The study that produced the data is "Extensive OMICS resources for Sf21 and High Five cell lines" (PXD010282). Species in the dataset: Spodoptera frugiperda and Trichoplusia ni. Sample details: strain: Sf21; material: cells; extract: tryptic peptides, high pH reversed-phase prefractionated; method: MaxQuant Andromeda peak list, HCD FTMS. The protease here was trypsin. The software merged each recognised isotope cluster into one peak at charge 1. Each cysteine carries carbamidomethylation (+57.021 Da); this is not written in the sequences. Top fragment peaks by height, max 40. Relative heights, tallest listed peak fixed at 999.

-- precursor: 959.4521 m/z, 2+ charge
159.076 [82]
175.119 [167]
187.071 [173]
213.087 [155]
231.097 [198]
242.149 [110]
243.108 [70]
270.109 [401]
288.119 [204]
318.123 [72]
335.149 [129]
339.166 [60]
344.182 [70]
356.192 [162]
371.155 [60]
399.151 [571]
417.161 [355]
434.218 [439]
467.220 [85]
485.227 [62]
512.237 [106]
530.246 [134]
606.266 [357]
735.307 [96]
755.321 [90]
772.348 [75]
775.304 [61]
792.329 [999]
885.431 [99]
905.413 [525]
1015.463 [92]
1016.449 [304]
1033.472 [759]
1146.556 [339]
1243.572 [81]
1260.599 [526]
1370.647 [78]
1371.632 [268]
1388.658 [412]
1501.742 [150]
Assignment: DATEIQNIQIGEGDVCR [0.99]
Mods: only the fixed ones | Molecular formula: C77H128N24O31S | Monoisotopic mass: 1916.8898 Da | Precursor error: -0.1 ppm | Bonds covered: 14 of 16
What each peak is: 175.119 y1 +R, 335.149 y2 +C, 434.218 y3 +V, 606.266 y5 +GD, 735.307 y6 +E, 792.329 y7 +G, 905.413 y8 +I, 1033.472 y9 +Q, 1146.556 y10 +I, 1260.599 y11 +N, 1388.658 y12 +Q, 1501.742 y13 +I, 187.071 b2 +DA, 288.119 b3 +T, 417.161 b4 +E, 530.246 b5 +I, 772.348 b7 +QN, 885.431 b8 +I, 318.123 y2-NH3, 775.304 y7-NH3, 1015.463 y9-H2O, 1016.449 y9-NH3, 1243.572 y11-NH3, 1370.647 y12-H2O, 1371.632 y12-NH3, 270.109 b3-H2O, 399.151 b4-H2O, 512.237 b5-H2O, 755.321 b7-NH3, 159.076 a2, 213.087 TE-H2O internal, 231.097 TE internal, 242.149 IQ internal, 243.108 QN internal, 344.182 TEI internal, 356.192 IQN internal